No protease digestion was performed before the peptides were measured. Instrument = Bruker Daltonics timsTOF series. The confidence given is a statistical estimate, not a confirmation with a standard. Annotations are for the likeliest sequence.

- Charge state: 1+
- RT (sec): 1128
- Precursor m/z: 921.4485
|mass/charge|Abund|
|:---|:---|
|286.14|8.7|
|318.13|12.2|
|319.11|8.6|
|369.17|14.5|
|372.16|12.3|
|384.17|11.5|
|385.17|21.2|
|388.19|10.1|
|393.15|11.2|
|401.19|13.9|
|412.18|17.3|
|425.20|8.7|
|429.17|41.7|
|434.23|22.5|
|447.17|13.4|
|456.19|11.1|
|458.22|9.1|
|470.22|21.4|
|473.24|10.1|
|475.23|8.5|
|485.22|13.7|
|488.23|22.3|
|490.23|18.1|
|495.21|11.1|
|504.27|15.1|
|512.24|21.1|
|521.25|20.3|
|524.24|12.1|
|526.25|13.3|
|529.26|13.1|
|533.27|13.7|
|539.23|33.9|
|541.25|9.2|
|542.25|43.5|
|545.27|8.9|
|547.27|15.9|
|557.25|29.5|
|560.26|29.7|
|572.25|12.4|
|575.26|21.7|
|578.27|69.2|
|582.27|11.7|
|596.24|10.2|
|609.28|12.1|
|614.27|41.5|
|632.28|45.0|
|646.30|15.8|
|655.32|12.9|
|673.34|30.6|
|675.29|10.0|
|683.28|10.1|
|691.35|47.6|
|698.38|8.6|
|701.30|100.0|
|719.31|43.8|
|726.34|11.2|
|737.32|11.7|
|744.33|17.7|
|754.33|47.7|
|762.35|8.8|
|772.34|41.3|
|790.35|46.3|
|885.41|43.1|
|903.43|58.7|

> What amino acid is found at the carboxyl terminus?
Leucine or isoleucine, symbol L/I.

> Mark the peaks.
434.23 → y5+
521.25 → y6+
578.27 → y7+
691.35 → y8+
488.23 → b5+
575.26 → b6+
632.28 → b7+
719.31 → b8+
790.35 → b9+
560.26 → y7-H2O+
673.34 → y8-H2O+
470.22 → b5-H2O+
557.25 → b6-H2O+
614.27 → b7-H2O+
701.30 → b8-H2O+
772.34 → b9-H2O+
547.27 → a6+
762.35 → a9+
903.43 → p-H2O+

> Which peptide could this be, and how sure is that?
TELGSSGSAL
Confidence in the match: very high, 99%

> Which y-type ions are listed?
y5, y6, y7 and y8.